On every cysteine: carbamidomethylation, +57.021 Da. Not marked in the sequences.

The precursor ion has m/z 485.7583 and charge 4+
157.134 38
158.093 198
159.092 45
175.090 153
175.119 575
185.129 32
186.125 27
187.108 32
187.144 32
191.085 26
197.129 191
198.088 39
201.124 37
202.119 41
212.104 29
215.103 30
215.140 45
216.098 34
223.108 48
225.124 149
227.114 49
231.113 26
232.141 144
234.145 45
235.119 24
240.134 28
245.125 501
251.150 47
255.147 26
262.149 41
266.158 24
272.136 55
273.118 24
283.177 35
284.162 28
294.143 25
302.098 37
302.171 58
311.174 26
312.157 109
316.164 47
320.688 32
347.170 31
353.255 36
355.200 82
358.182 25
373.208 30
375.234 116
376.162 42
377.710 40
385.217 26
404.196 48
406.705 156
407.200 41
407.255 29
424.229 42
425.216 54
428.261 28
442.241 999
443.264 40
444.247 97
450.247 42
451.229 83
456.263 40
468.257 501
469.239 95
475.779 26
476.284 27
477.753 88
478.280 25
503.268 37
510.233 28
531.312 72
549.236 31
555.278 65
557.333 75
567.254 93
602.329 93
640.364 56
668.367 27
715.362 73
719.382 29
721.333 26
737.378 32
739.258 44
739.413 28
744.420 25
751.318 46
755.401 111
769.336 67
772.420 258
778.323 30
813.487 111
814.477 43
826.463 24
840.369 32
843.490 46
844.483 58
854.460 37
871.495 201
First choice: KQM(+15.99)VCDVLHPGKPTVSK
Posterior probability: 0.90
Molecular formula: C83H142N24O25S2; Monoisotopic mass: 1939.0019 Da; Error: +1.1 ppm; Intensity explained: 6%; Backbone bonds with an ion: 7 of 16; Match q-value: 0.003; Measured neutral mass: 1939.004 Da; Order not shown by the fragments: K1-M3, C5-D6, V7-L8, P10-K12, P13-V15, S16-K17
Assignments:
- y2, 234.145
- b2-NH3, 240.134
- y5^2, 266.158
- b3, 404.196
- y9^2, 475.779
- y9^2 M+1, 476.284
- b4, 503.268
- y5, 531.312
- y13^2, 719.382
- b6, 778.323
- y8, 813.487

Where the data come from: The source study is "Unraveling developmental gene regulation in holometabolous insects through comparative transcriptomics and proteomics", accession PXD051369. The sample was prepared from Bombyx mori. Recorded for this sample: material: whole animal; time: pupa, day 3 post-pupation; stage: pupa. Enzymatic digestion was performed using trypsin. These are HCD spectra acquired on Orbitrap Exploris 480.